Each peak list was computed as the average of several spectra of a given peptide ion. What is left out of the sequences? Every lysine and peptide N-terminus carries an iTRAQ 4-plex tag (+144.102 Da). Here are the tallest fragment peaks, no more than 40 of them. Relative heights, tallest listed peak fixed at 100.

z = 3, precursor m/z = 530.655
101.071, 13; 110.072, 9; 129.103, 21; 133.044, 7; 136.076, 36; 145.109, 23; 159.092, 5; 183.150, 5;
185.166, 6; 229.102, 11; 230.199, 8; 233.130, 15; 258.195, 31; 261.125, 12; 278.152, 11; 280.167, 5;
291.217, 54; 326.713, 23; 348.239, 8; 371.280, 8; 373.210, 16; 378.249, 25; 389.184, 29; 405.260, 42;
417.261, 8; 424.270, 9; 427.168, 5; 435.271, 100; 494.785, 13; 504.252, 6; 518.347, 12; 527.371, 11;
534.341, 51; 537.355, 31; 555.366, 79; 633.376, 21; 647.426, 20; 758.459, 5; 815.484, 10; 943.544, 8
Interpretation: IPSLPYQLVGSK (secure, 99%)
PTMs: only the fixed ones; Molecular formula: C69[13C]6H124N16[15N]2O19; Monoisotopic mass: 1588.9432 Da; Matched intensity: 71%; Bonds covered: 8 of 11
Explained peaks: {"435.271": "y(3)", "555.366": "b(4)", "291.217": "y(1)", "534.341": "y(4)", "136.076": "imm. Y", "258.195": "b(1)", "537.355": "b(4)-H2O", "389.184": "internal PYQ", "378.249": "y(2)", "145.109": "cleaved tag", "647.426": "y(5)", "233.130": "internal PY-CO", "101.071": "imm. Q", "261.125": "internal PY", "527.371": "a(4)", "815.484": "b(6)", "424.270": "b(3)-H2O", "943.544": "b(7)", "230.199": "a(1)", "417.261": "y(3)-H2O", "758.459": "y(6)-NH3"}

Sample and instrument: Source species: Plasmodium falciparum. Precursor fragmentation: HCD.